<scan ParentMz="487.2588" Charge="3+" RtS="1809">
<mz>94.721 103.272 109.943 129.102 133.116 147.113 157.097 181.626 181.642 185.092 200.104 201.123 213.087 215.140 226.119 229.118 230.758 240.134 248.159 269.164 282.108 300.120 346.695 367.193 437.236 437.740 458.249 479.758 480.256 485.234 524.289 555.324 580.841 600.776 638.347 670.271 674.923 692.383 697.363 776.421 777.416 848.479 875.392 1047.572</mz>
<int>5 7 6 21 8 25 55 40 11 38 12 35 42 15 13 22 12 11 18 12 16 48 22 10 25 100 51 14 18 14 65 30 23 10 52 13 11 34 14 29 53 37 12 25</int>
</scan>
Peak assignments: 524.29 [y10++] | 157.10 [a2] | 638.35 [y12++] | 458.25 [y13+++] | 300.12 [b3] | 213.09 [internal PD] | 185.09 [b2] | 848.48 [y8] | 201.12 [internal DI-CO] | 692.38 [y6] | 555.32 [y5] | 1047.57 [y10] | 147.11 [y1] | 229.12 [internal DI] | 346.70 [y6++] | 129.10 [y1-H2O] | 248.16 [y2] | 480.26 [y9-NH3++] | 282.11 [b3-H2O] | 215.14 [internal LT] | 479.76 [y9-H2O++] | 200.10 [internal AQ] | 269.16 [y5-H2O++]
Best match: SPDIAQGVHGHLTK, probability 0.99
Modifications: none
Theoretical neutral mass: 1458.7579 Da
Precursor error: -2.3 ppm
Explained intensity: 62%
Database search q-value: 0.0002
Observed mass: 1458.755 Da
Specificity: one end was not made by the enzyme

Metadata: Taxon: Arabidopsis thaliana. Sample conditions: genotype: DCS2 overexpression (YFP tag); treatment: immunoprecipitation bait DCS2 (YFP tag). Proteins were proteolysed with trypsin. Instrument: Orbitrap Fusion; fragmentation: HCD.